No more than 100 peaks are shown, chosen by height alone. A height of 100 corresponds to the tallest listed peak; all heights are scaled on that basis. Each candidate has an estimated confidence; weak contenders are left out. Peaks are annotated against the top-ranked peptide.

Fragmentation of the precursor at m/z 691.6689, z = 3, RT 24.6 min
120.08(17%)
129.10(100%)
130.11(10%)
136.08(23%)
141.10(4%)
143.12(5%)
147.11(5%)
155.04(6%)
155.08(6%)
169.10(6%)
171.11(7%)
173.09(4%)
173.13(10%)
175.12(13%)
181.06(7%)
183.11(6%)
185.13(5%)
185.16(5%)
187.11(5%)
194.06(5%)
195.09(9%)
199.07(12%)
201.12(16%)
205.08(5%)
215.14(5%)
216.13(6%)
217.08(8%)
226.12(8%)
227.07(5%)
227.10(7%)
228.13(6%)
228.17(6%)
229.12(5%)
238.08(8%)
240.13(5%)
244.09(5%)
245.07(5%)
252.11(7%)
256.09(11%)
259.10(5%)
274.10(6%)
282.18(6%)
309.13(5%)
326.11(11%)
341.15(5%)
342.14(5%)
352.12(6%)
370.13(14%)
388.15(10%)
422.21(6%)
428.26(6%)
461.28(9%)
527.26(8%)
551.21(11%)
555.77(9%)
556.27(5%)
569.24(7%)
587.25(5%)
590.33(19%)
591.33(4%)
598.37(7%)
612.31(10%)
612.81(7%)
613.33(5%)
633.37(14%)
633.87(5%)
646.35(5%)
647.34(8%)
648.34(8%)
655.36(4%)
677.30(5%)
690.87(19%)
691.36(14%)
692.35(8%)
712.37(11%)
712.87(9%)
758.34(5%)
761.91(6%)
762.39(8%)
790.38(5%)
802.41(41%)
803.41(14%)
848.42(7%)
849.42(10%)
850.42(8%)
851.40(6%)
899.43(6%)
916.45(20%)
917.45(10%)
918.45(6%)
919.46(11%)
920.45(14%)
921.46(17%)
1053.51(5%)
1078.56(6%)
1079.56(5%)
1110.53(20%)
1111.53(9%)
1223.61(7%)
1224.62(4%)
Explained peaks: 136.08 = immonium Y; 175.12 = y1+; 199.07 = b2-H2O+; 217.08 = b2+; 256.09 = b3-H2O+; 259.10 = internal-SGN; 274.10 = b3+; 309.13 = internal-GHN; 370.13 = b4-H2O+; 388.15 = b4+; 422.21 = internal-IGHN; 461.28 = y4+; 527.26 = y9++; 551.21 = b5+; 555.77 = y10++; 556.27 = y10++ M+1; 590.33 = y5+; 591.33 = y5+ M+1; 612.31 = y11++; 612.81 = y11++ M+1; 712.37 = y13++; 712.87 = y13++ M+1; 761.91 = y14++; 802.41 = y7+; 803.41 = y7+ M+1; 899.43 = b17++; 916.45 = y8+; 917.45 = y8+ M+1; 918.45 = y8+ M+2; 920.45 = y17-NH3++; 1053.51 = y9+; 1110.53 = y10+; 1111.53 = y10+ M+1; 1223.61 = y11+; 1224.62 = y11+ M+1
Sequence: (+27.99)-TSGNYVTVIGHNPDEGKTR (90%)
Mass error: -3.6 ppm; Explained intensity: 40%; Cleavages seen: 14 of 18; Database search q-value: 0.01; Precursor neutral mass: 2071.985 Da

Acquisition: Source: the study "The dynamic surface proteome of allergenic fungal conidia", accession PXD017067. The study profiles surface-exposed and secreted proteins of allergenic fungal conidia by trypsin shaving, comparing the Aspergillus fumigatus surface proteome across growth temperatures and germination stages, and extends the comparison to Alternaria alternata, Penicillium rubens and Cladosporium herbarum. Experimental condition: organism: Alternaria alternata; material: resting conidia. Cleaved with trypsin. The instrument was Q Exactive.